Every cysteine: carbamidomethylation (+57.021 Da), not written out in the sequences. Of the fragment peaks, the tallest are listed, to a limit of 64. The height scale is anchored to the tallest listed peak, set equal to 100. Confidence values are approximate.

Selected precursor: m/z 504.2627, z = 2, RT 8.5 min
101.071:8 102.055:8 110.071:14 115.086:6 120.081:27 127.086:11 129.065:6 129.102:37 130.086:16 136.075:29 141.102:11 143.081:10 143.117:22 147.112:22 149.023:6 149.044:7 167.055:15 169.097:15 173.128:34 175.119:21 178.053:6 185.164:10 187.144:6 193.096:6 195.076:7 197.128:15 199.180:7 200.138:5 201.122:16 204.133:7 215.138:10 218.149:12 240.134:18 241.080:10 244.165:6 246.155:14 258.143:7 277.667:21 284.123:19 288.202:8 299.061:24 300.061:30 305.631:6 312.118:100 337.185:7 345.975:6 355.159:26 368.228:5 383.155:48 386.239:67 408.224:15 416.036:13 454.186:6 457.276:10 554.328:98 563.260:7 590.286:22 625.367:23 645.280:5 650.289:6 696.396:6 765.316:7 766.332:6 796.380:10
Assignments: 147.112: y1 +K | 218.149: y2 +A | 386.239: y4 +PA | 457.276: y5 +A | 554.328: y6 +P | 277.667: y6^2+ | 625.367: y7 +A | 696.396: y8 +A | 241.080: b2 +[Gln->pyro-Glu]-QE | 312.118: b3 +A | 383.155: b4 +A | 129.102: y1-18 | 130.086: y1-17 | 200.138: y2-18 | 201.122: y2-17 | 368.228: y4-18 | 284.123: a3 | 355.159: a4 | 115.086: int AA-28 | 141.102: int AP-28 | 143.081: int AA | 169.097: int AP | 240.134: int AAP | 337.185: int APAP | 408.224: int PAPAA | 101.071: immonium Q | 102.055: immonium E
Proposed peptide: [Gln->pyro-Glu]-QEAAAPAPAAK - firm, 99%
Mods: cyclisation to pyroglutamate on the N-terminus; Precursor mass error: +2.5 ppm; Intensity explained: 59%; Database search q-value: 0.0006; Precursor neutral mass: 1006.511 Da

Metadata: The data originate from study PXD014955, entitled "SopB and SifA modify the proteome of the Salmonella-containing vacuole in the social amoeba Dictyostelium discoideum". Species listed for the study: Dictyostelium discoideum and Salmonella enterica subsp. enterica serovar Typhimurium str. 14028S. Experimental condition: fraction: gel slice 4. Proteins were proteolysed with trypsin. Fragmentation: HCD; instrument: Q Exactive.